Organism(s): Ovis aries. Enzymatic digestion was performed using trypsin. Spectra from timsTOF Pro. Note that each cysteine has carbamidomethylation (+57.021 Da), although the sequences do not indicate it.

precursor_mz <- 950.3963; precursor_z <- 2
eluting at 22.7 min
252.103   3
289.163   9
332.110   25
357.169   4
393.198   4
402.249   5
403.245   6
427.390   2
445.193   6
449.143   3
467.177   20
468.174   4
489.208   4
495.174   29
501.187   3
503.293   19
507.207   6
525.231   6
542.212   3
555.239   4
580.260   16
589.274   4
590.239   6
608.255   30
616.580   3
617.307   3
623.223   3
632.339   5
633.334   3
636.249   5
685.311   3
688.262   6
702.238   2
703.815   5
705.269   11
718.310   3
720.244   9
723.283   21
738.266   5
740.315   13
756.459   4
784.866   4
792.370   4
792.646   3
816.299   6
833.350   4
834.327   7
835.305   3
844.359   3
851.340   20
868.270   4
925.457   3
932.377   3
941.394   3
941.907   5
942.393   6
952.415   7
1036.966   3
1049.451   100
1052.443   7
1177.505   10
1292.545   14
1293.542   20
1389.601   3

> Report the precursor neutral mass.
Result 1898.778 Da; calc: (m/z − 1.00728) × 2.

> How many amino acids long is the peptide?
Residues: 15.

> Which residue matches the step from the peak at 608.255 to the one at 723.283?
The gap is 115.028, which matches aspartate (D), residue mass 115.027.

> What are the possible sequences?
  TDDYLDQPCCETINR 0.99

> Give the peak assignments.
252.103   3 [unassigned]
289.163   9 [y2+]
332.110   25 [b3+]
357.169   4 [unassigned]
393.198   4 [unassigned]
402.249   5 [y3+]
403.245   6 [unassigned]
427.390   2 [unassigned]
445.193   6 [unassigned]
449.143   3 [unassigned]
467.177   20 [a4+]
468.174   4 [unassigned]
489.208   4 [unassigned]
495.174   29 [b4+]
501.187   3 [unassigned]
503.293   19 [y4+]
507.207   6 [int. DDYL]
525.231   6 [y8++]
542.212   3 [unassigned]
555.239   4 [unassigned]
580.260   16 [y9-H2O++]
589.274   4 [unassigned]
590.239   6 [b5-H2O+]
608.255   30 [b5+]
616.580   3 [unassigned]
617.307   3 [unassigned]
623.223   3 [unassigned]
632.339   5 [y5+]
633.334   3 [unassigned]
636.249   5 [unassigned]
685.311   3 [unassigned]
688.262   6 [unassigned]
702.238   2 [unassigned]
703.815   5 [unassigned]
705.269   11 [b6-H2O+]
718.310   3 [unassigned]
720.244   9 [unassigned]
723.283   21 [b6+]
738.266   5 [unassigned]
740.315   13 [unassigned]
756.459   4 [unassigned]
784.866   4 [unassigned]
792.370   4 [y6+]
792.646   3 [unassigned]
816.299   6 [unassigned]
833.350   4 [y13-H2O++]
834.327   7 [b7-NH3+]
835.305   3 [unassigned]
844.359   3 [unassigned]
851.340   20 [b7+]
868.270   4 [unassigned]
925.457   3 [unassigned]
932.377   3 [unassigned]
941.394   3 [precursor-H2O++]
941.907   5 [unassigned]
942.393   6 [unassigned]
952.415   7 [y7+]
1036.966   3 [unassigned]
1049.451   100 [y8+]
1052.443   7 [unassigned]
1177.505   10 [y9+]
1292.545   14 [y10+]
1293.542   20 [y10+ isotope]
1389.601   3 [unassigned]

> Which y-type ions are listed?
y2, y3, y4, y5, y6, y7, y8, y9 and y10.

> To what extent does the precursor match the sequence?
Calculated m/z 950.3960 implies an error of +0.3 ppm.